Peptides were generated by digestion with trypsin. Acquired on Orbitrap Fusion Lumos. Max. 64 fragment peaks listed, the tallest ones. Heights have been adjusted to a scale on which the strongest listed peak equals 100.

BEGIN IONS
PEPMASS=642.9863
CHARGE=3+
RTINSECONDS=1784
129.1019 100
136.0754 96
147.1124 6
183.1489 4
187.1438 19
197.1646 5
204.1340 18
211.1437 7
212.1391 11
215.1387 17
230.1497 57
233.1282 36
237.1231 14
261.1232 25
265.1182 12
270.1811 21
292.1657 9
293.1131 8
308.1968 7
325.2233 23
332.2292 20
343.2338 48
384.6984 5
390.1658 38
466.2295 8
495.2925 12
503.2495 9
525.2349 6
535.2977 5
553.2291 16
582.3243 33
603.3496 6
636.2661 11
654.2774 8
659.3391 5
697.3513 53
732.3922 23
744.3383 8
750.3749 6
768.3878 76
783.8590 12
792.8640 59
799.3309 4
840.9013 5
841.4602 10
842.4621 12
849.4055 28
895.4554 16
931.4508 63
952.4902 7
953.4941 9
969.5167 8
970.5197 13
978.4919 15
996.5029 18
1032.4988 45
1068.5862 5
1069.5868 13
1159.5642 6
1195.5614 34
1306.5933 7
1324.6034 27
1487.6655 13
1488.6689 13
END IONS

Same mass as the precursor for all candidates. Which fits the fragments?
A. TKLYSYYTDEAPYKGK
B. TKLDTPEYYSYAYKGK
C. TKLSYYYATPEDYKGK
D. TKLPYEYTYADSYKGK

Result: D, TKLPYEYTYADSYKGK. A count of matched b and y ions gives 8 for A, 8 for B, 8 for C and 24 for D.

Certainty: firm
Peaks accounted for: 129.10 [y1-H2O], 136.08 [immonium Y], 768.39 [y7], 931.45 [y8], 792.86 [y13++], 230.15 [b2], 697.35 [y6], 343.23 [b3], 1032.50 [y9], 390.17 [PYE internal], 233.13 [PY-CO internal], 1195.56 [y10], 582.32 [y5], 849.41 [y14++], 1324.60 [y11], 261.12 [PY internal], 325.22 [b3-H2O], 732.39 [b6], 332.23 [y3], 204.13 [y2], 996.50 [b8], 895.46 [b7], 553.23 [PYEY internal], 978.49 [b8-H2O], 237.12 [YT-CO internal], 1488.67 [y12 isotope], 1487.67 [y12], 265.12 [YT internal], 783.86 [y13-H2O++], 495.29 [y4], 212.14 [b2-H2O], 292.17 [YK internal], 503.25 [LPYE internal], 654.28 [PYEYT internal], 744.34 [y12++], 466.23 [y8++], 293.11 [YE internal], 211.14 [LP internal], 1306.59 [y11-H2O], 1159.56 [b9], 750.37 [y7-H2O], 147.11 [y1], 603.35 [b5], 384.70 [y7++], 183.15 [LP-CO internal]